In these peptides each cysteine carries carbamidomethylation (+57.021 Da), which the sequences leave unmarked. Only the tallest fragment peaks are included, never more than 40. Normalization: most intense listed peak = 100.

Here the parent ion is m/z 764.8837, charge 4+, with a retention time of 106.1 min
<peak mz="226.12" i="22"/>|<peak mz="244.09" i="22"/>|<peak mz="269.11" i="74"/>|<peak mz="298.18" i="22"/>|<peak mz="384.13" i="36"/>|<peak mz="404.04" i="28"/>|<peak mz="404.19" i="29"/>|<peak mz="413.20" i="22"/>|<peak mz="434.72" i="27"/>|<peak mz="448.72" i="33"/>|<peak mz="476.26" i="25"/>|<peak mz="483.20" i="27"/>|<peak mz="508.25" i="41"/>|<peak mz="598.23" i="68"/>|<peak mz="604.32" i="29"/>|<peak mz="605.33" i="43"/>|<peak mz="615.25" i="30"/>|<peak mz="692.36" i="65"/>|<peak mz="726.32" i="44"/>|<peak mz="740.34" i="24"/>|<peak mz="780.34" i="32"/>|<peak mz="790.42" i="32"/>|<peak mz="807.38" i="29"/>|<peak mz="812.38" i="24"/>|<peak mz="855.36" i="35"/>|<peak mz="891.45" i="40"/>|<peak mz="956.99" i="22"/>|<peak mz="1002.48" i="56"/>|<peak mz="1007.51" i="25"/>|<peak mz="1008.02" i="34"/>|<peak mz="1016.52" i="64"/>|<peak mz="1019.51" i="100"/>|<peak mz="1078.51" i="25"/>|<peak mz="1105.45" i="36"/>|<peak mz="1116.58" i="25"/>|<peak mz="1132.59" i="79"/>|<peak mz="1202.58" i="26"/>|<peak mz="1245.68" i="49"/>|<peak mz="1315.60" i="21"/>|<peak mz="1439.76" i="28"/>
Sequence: HMDVDKVAFTGSTEVGHLIQQASGSSNLK (confident)
Modified residues: none; Elemental formula: C130H210N38O45S; Protein: aldehyde dehydrogenase (NAD(+)) (LOC127367446, A0A8C4I7D7); Organism: Dicentrarchus labrax; Neutral mass: 3055.506 Da; Stretches of unproven order: H1-M2, G11-V15, G16-H17, Q21-A22, G24-K29
Peak assignments: 269.11 b2; 384.13 b3; 404.19 b7-H2O++; 413.20 b7++; 448.72 b8++; 483.20 b4; 598.23 b5; 605.33 y6; 692.36 y7; 726.32 b6; 807.38 b7-H2O; 891.45 y9; 956.99 y19++; 1002.48 y10-NH3; 1007.51 y20++; 1008.02 y20++ 13C; 1019.51 y10; 1132.59 y11; 1245.68 y12; 1439.76 y14

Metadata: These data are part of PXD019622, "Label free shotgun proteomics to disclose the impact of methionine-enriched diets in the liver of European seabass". The analysed material came from Dicentrarchus labrax. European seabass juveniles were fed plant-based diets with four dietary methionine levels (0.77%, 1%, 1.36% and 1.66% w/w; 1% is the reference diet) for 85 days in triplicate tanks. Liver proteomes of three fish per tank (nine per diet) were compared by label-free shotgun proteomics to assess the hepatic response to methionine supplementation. Recorded for this sample: material: liver; time: 85 days of feeding. Cleavage enzyme: trypsin. Measurements were performed with Q Exactive as the instrument.